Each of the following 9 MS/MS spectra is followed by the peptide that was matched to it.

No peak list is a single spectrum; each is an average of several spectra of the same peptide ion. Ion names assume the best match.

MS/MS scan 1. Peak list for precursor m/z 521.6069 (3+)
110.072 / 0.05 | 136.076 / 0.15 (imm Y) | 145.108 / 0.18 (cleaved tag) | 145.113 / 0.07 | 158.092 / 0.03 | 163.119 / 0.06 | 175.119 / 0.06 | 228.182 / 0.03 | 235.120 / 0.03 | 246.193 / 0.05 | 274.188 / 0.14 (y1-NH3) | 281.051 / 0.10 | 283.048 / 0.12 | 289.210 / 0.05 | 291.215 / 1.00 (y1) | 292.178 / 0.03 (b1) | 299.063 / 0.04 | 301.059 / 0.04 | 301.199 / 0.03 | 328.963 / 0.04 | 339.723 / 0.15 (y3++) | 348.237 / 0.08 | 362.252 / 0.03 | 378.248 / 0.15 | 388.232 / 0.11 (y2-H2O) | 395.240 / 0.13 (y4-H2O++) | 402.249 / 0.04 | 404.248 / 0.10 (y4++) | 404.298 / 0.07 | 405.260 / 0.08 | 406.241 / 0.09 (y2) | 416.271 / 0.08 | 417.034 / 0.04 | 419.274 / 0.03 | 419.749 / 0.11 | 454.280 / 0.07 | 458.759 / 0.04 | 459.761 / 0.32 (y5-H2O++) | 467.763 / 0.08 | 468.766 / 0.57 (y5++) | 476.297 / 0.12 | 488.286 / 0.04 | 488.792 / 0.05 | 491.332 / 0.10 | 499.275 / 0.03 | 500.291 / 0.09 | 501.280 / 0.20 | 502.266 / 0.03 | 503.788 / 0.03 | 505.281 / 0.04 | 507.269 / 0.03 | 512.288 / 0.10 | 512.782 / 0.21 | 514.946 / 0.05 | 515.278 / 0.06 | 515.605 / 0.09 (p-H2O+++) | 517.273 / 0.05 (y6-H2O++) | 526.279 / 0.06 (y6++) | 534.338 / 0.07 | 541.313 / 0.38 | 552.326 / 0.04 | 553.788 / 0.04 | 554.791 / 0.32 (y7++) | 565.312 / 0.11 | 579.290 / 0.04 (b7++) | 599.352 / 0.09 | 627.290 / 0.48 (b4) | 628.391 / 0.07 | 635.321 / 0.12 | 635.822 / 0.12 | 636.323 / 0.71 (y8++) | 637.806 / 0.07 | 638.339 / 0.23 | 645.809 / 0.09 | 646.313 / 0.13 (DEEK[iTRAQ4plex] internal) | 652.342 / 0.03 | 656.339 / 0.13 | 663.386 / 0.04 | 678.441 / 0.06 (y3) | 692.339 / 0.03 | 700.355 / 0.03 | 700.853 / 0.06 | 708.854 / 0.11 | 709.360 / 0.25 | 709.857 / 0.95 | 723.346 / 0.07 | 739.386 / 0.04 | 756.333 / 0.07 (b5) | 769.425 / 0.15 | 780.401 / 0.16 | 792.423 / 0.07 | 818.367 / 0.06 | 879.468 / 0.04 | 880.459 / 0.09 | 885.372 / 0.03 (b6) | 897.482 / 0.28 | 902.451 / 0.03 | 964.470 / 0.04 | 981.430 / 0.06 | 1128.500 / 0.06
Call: [iTRAQ4plex]-FYGDEEK[iTRAQ4plex]DK[iTRAQ4plex]
Confidence: 0.99
PTMs: an iTRAQ 4-plex tag on the N-terminus, an iTRAQ 4-plex tag on K7 and an iTRAQ 4-plex tag on K9 | Formula: C62[13C]9H107N14[15N]3O22 | Monoisotopic mass: 1561.7990 Da

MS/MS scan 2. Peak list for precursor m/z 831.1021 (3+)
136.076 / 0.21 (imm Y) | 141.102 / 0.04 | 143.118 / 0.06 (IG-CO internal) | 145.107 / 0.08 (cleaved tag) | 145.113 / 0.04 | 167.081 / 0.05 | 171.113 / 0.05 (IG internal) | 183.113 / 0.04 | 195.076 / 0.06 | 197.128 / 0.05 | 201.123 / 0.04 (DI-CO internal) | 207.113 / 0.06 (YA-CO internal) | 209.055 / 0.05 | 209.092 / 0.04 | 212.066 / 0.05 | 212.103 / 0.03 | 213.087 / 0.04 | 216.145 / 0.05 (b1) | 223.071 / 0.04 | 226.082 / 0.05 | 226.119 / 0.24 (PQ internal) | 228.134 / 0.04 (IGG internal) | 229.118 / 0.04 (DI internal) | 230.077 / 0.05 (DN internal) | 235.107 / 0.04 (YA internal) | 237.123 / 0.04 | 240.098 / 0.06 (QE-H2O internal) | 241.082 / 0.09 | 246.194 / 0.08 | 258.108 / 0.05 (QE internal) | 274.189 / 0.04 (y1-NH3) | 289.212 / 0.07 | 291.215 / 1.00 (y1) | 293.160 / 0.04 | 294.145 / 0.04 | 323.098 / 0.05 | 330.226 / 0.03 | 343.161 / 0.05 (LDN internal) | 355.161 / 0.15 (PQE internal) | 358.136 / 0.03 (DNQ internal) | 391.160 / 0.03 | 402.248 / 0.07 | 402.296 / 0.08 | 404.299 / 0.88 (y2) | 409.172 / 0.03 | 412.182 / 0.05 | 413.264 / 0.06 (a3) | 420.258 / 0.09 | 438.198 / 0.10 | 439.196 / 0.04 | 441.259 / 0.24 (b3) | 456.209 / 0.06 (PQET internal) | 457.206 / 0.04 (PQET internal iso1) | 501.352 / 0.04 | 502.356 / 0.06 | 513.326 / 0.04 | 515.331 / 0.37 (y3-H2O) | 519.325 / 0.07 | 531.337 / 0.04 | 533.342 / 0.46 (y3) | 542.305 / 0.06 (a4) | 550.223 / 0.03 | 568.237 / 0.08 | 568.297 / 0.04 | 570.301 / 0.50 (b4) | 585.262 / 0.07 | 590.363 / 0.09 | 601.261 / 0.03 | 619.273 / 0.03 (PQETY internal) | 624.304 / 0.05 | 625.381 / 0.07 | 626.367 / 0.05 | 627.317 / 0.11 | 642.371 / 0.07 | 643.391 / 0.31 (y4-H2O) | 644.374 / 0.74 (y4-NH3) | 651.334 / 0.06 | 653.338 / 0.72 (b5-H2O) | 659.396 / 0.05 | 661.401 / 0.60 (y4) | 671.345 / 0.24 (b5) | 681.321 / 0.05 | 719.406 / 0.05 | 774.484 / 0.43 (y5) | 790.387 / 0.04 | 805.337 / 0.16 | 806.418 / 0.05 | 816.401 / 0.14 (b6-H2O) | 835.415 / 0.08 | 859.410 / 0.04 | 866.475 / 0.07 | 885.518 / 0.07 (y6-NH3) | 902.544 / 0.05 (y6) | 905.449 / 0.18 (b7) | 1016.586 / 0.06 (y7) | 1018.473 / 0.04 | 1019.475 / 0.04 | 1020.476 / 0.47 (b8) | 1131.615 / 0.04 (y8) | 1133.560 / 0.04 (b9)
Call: [iTRAQ4plex]-APQETYADIGGLDNQIQEIK[iTRAQ4plex]
Confidence: 0.99
PTMs: an iTRAQ 4-plex tag on the N-terminus and an iTRAQ 4-plex tag on K20 | Formula: C103[13C]6H175N27[15N]2O37 | Monoisotopic mass: 2490.2846 Da

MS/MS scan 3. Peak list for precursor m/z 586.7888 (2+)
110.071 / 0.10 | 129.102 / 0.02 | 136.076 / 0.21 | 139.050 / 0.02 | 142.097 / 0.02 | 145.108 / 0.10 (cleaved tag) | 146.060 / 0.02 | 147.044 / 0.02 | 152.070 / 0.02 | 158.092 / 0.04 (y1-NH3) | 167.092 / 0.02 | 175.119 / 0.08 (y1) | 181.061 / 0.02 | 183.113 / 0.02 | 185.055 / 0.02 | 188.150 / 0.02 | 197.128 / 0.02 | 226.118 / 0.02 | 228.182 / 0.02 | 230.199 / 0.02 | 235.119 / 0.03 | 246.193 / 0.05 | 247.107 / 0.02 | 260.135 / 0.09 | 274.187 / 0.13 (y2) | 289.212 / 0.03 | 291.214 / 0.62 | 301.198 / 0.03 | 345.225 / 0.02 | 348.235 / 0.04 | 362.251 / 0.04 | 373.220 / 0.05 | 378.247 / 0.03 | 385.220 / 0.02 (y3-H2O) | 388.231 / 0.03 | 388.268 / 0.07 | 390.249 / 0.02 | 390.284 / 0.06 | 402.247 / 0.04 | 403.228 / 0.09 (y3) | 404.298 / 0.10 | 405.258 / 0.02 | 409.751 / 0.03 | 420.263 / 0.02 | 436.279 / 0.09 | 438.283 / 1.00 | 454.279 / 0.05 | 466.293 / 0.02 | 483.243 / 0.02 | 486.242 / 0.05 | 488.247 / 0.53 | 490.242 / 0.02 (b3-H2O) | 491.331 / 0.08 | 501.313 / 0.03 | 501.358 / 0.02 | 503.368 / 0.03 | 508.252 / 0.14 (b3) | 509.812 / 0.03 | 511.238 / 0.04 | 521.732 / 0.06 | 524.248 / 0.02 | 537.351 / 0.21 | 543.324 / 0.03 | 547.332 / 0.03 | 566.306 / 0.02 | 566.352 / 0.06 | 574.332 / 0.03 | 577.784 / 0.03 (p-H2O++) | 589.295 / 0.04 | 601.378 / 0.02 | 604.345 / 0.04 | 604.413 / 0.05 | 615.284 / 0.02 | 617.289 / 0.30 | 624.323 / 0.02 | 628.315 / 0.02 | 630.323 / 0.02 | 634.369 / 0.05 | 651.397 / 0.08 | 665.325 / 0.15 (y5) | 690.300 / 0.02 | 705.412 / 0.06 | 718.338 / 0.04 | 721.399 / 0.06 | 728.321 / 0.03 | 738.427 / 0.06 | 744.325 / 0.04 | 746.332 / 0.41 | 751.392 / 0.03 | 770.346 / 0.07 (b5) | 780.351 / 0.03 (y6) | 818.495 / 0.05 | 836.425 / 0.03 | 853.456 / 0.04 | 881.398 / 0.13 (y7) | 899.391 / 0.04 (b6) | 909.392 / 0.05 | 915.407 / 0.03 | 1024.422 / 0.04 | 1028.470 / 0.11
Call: [iTRAQ4plex]-FTDFDEVR
Confidence: 0.90
PTMs: an iTRAQ 4-plex tag on the N-terminus | Formula: C50[13C]3H77N12[15N]O17 | Monoisotopic mass: 1171.5631 Da

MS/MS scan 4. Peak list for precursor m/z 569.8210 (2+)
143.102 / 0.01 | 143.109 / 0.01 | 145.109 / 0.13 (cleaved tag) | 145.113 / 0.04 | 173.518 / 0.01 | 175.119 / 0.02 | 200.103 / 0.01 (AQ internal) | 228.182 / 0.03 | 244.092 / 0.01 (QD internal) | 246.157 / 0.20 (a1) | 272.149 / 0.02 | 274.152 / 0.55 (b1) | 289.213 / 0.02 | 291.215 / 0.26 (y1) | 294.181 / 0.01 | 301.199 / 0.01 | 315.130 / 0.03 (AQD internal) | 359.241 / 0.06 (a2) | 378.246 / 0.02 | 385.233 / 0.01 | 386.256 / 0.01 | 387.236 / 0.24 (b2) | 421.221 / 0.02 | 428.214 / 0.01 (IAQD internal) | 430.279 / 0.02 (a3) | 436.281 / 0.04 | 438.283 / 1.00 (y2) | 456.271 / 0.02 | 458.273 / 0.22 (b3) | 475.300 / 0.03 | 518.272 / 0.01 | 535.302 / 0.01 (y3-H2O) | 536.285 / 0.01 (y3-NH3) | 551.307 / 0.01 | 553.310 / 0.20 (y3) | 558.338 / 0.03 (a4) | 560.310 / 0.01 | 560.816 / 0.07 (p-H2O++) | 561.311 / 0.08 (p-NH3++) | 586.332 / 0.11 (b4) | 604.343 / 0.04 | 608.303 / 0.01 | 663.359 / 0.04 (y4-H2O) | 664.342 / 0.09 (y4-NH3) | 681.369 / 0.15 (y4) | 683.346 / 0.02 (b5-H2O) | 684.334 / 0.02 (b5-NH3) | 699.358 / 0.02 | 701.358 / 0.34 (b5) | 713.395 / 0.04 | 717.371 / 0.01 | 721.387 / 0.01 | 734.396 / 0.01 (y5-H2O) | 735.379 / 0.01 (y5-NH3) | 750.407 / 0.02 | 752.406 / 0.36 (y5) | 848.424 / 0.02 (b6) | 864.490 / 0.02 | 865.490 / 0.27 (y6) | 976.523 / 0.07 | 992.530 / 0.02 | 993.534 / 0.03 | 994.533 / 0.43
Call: [iTRAQ4plex]-EIAQDFK[iTRAQ4plex]
Confidence: 0.99
PTMs: an iTRAQ 4-plex tag on the N-terminus and an iTRAQ 4-plex tag on K7 | Formula: C46[13C]6H83N11[15N]2O15 | Monoisotopic mass: 1137.6274 Da

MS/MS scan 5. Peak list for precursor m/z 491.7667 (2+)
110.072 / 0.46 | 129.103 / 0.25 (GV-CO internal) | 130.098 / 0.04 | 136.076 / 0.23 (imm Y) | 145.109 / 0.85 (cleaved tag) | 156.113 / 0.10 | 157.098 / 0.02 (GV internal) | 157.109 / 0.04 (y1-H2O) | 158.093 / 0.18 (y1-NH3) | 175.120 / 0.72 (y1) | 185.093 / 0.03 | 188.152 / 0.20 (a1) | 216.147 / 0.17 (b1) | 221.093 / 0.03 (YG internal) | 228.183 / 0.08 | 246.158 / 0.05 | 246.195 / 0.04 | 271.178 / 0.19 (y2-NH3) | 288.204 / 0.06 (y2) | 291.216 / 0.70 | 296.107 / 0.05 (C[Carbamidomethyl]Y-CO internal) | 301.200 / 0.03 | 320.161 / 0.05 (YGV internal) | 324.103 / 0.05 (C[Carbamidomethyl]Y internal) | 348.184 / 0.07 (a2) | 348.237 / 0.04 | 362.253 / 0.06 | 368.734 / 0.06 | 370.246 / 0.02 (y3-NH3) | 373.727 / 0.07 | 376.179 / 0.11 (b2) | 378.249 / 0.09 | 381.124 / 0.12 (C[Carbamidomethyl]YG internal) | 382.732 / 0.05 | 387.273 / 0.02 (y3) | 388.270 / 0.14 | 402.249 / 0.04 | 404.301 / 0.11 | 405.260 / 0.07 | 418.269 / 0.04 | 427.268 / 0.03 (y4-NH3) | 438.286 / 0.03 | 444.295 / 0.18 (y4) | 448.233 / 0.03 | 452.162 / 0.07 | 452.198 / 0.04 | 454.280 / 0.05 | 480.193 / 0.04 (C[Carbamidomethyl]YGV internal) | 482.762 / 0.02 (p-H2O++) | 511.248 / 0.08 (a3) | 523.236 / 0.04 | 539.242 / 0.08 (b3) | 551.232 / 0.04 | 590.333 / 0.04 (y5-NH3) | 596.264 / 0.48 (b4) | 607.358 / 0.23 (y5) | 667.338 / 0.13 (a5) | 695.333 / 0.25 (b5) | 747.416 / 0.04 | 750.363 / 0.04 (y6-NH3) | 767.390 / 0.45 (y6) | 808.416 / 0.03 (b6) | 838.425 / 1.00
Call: [iTRAQ4plex]-AC[Carbamidomethyl]YGVLR
Confidence: 0.99
PTMs: an iTRAQ 4-plex tag on the N-terminus and carbamidomethylation on C2 | Formula: C40[13C]3H71N12[15N]O11S | Monoisotopic mass: 981.5188 Da

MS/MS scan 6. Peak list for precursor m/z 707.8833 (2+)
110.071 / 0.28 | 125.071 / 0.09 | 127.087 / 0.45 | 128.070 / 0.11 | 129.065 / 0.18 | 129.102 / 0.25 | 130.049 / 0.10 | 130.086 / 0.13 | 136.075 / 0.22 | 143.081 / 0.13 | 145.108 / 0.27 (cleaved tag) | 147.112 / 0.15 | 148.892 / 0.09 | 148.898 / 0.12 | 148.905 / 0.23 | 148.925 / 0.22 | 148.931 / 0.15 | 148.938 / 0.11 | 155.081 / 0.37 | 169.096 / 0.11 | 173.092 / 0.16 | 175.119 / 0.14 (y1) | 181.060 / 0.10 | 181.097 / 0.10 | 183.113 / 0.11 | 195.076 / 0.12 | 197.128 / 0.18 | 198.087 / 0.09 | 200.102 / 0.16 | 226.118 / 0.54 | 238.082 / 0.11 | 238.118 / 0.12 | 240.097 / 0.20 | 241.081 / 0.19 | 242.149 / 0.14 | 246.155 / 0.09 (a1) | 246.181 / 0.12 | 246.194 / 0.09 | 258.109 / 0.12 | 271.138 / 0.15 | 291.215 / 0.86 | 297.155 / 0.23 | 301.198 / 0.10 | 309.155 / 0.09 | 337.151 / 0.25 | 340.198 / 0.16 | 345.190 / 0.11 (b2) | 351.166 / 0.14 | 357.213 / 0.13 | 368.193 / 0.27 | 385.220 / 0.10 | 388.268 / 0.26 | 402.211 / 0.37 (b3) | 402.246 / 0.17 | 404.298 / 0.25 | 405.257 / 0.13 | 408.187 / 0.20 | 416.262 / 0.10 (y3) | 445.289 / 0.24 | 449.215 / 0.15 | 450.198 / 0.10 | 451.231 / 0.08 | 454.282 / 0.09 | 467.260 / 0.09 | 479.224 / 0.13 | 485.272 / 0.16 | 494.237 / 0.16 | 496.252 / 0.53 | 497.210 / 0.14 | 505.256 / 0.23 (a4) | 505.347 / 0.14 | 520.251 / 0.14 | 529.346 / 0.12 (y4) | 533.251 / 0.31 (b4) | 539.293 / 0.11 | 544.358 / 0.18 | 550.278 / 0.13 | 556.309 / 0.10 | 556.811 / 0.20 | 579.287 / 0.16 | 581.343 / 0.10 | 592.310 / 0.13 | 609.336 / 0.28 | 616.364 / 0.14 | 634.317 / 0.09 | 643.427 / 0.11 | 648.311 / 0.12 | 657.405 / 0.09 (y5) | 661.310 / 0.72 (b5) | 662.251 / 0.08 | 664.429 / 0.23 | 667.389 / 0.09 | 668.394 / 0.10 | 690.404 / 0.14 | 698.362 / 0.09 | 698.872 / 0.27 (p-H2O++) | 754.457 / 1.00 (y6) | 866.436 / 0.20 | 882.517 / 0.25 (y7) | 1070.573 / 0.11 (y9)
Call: [iTRAQ4plex]-EAGMQPQLQIR
Confidence: 0.99
PTMs: an iTRAQ 4-plex tag on the N-terminus | Formula: C57[13C]3H103N18[15N]O18S | Monoisotopic mass: 1413.7520 Da

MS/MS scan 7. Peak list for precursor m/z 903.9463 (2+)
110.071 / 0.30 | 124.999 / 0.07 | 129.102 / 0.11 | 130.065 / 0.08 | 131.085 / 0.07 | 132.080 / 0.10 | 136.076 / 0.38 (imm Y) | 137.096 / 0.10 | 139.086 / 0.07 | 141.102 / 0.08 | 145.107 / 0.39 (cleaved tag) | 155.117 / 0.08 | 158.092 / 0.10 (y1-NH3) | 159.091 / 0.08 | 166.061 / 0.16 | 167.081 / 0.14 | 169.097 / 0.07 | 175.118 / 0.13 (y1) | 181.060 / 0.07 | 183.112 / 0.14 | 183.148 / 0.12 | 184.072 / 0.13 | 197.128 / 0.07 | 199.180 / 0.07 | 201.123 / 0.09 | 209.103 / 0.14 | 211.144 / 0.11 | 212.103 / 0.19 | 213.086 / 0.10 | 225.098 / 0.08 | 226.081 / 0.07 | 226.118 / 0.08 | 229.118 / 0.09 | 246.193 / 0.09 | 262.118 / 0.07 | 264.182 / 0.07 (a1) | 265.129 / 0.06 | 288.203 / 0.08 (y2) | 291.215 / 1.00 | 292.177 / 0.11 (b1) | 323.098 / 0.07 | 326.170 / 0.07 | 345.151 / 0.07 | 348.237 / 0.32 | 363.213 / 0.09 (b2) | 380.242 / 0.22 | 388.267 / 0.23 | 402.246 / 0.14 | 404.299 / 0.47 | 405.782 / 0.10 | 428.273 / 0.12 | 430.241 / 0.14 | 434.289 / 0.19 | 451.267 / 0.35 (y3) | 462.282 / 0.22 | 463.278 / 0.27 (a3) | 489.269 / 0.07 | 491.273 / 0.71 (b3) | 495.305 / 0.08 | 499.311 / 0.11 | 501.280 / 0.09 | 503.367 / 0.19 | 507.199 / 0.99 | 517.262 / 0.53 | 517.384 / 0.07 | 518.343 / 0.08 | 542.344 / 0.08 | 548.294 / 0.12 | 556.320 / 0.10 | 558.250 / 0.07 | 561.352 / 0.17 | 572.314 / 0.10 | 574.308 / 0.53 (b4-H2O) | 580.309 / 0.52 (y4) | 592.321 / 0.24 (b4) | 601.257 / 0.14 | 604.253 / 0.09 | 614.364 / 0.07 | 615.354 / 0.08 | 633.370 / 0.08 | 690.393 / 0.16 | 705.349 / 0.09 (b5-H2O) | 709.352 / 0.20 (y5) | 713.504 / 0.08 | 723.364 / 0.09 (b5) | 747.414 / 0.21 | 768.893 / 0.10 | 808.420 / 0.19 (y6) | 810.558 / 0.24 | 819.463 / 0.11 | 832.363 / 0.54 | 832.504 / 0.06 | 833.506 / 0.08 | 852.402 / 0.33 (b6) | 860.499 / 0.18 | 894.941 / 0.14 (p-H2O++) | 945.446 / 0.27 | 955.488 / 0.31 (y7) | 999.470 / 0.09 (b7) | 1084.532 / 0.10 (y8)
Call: [iTRAQ4plex]-FAQTMEFVEEYLR
Confidence: 0.99
PTMs: an iTRAQ 4-plex tag on the N-terminus | Formula: C80[13C]3H123N18[15N]O24S | Monoisotopic mass: 1805.8780 Da

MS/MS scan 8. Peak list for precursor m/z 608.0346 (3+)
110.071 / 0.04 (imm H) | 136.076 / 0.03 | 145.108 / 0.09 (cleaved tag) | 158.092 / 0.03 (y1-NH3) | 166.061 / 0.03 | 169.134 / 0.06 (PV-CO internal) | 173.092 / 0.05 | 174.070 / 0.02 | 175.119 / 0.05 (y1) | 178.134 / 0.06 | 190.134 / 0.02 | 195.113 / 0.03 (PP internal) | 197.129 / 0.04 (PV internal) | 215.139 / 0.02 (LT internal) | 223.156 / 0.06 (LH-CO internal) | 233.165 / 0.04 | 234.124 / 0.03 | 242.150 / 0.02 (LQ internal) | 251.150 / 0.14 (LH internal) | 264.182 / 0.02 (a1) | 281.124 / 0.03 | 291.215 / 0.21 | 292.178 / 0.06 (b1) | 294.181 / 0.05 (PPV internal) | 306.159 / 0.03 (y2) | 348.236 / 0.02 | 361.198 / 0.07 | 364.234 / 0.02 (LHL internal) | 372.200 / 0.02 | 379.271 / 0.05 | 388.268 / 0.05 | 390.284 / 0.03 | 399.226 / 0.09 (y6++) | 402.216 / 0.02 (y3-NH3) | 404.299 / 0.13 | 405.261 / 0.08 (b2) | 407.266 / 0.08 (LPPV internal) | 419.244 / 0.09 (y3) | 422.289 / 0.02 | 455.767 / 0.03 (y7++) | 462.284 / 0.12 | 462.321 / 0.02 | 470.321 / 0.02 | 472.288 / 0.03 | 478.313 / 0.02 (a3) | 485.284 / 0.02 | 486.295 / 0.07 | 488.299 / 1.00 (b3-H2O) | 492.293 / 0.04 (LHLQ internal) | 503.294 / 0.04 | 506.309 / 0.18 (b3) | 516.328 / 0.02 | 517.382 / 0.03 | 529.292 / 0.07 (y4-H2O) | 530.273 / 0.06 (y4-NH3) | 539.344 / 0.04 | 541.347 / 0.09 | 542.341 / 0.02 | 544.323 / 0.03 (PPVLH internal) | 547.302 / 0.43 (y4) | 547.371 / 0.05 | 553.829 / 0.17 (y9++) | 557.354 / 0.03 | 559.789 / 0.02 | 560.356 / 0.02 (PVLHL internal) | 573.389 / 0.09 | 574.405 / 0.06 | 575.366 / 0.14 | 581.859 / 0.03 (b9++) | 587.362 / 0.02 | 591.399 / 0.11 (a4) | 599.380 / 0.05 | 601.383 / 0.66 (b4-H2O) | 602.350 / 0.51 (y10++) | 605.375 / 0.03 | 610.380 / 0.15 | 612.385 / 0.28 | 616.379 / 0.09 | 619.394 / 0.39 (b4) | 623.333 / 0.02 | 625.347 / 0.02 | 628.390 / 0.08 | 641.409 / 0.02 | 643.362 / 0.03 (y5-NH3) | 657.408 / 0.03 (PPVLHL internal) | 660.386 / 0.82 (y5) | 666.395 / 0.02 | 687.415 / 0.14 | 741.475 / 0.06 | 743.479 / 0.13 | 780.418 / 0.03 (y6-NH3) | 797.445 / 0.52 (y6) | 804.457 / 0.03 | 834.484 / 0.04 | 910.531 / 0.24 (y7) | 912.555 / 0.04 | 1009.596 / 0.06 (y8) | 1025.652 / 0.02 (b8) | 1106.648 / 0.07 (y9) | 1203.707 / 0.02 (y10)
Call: [iTRAQ4plex]-FLTLPPVLHLQLMR
Confidence: 0.99
PTMs: an iTRAQ 4-plex tag on the N-terminus | Formula: C84[13C]3H144N21[15N]O18S | Monoisotopic mass: 1821.0821 Da

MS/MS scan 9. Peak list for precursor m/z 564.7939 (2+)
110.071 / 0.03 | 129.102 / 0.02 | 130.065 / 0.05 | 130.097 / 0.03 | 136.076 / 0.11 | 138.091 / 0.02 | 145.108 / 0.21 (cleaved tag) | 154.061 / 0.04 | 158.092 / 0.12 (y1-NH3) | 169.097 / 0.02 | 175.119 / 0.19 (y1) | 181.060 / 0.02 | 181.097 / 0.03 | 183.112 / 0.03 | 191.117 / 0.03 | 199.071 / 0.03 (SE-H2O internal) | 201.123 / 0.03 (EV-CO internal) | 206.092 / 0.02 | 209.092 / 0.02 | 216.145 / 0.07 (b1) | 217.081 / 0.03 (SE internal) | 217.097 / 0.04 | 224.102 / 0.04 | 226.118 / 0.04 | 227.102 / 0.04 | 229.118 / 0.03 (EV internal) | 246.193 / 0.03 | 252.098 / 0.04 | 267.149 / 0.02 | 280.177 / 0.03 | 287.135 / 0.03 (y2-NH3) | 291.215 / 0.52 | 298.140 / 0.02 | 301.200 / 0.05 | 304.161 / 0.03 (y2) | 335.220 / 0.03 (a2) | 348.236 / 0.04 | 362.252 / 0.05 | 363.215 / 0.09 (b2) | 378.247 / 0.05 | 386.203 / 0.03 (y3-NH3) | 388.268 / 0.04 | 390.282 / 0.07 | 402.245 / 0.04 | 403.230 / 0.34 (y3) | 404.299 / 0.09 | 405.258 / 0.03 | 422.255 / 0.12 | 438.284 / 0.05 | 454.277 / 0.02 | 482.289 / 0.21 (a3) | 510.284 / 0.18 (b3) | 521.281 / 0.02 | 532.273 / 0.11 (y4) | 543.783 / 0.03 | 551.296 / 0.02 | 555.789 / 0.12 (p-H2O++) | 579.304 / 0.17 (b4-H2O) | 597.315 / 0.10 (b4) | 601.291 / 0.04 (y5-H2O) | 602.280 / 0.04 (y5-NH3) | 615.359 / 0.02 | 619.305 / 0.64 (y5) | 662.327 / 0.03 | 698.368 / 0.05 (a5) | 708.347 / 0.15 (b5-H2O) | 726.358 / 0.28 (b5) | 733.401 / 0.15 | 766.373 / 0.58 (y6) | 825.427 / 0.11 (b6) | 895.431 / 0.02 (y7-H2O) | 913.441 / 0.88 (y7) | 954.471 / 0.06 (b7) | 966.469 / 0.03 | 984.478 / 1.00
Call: [iTRAQ4plex]-AFFSEVER
Confidence: 0.99
PTMs: an iTRAQ 4-plex tag on the N-terminus | Formula: C49[13C]3H77N12[15N]O15 | Monoisotopic mass: 1127.5733 Da

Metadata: Organism: Plasmodium falciparum. Ions fragmented via HCD.